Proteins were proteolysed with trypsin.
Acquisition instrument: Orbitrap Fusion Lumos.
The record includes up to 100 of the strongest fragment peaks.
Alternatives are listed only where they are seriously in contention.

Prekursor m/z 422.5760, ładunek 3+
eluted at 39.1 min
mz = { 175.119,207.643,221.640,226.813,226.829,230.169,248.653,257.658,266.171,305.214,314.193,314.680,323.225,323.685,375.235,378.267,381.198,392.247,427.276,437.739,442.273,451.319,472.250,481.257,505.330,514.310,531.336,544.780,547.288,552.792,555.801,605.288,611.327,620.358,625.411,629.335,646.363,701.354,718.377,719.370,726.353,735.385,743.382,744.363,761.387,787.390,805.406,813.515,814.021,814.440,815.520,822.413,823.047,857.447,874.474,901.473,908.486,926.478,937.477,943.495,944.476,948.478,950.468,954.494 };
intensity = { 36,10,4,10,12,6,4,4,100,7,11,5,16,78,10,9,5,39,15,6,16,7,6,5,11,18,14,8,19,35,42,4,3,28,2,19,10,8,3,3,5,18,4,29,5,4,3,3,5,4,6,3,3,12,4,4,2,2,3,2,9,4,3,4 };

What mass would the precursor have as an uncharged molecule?
The expression (m/z − 1.00728) × 3 evaluates to 1264.706 Da.

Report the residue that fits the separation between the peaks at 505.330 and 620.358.
Taking the difference yields 115.028, in agreement with aspartate (D), residue mass 115.027.

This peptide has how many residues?
It contains 8 residues.

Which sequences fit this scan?
[+304.2071]-SIDDSLRR (confident)

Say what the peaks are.
175.12 y1, 257.66 y4-NH3^2, 266.17 y4^2, 305.21 whole tag, 314.19 y2-NH3, 314.68 y5-H2O^2, 323.69 y5^2, 381.20 y6^2, 392.25 b1, 427.28 y3-NH3, 437.74 y7^2, 472.25 int. DSLR, 505.33 b2, 514.31 y4-NH3, 531.34 y4, 620.36 b3, 629.34 y5-NH3, 646.36 y5, 735.39 b4, 743.38 y6-H2O, 744.36 y6-NH3, 761.39 y6, 822.41 b5, 857.45 y7-NH3, 874.47 y7